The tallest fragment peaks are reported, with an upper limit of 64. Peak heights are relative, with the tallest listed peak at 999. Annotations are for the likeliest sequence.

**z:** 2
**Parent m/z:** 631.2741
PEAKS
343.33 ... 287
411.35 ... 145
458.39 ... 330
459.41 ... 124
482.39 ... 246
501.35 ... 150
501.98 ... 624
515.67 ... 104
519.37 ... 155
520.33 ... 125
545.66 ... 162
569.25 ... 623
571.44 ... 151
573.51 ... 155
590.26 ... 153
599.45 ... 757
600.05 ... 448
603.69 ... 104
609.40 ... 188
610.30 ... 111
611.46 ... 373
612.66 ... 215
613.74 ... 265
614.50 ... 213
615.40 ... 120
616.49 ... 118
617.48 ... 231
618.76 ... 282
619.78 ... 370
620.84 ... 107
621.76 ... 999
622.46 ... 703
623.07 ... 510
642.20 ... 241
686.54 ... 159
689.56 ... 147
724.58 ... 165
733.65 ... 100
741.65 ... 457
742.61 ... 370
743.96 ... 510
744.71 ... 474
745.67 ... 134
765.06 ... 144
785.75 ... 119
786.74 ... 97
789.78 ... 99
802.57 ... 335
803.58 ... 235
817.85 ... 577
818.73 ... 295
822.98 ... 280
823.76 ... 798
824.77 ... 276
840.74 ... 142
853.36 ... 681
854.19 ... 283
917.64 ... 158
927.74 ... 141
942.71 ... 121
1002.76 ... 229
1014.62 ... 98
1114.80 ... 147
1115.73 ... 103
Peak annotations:
ion	m/z
y3	411.35
y4	482.39
y5	611.46
y6	724.58
precursor-H2O++	622.46
precursor-NH3++	623.07
Shortlist:
* M(+15.99)GDW(+31.99)LEAYTK (confidence 0.40)
* another sequence or form (confidence 0.60)

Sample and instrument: Material from Selaginella moellendorffii was analysed. Sample details: run type: fraction series; material: green tissue; extract: native protein extract, size exclusion chromatography; fraction: SEC fraction 23. The proteins underwent trypsin digestion. Tandem mass spectra were obtained on Orbitrap Fusion Lumos. Expect fragment mass errors of up to 0.5 m/z.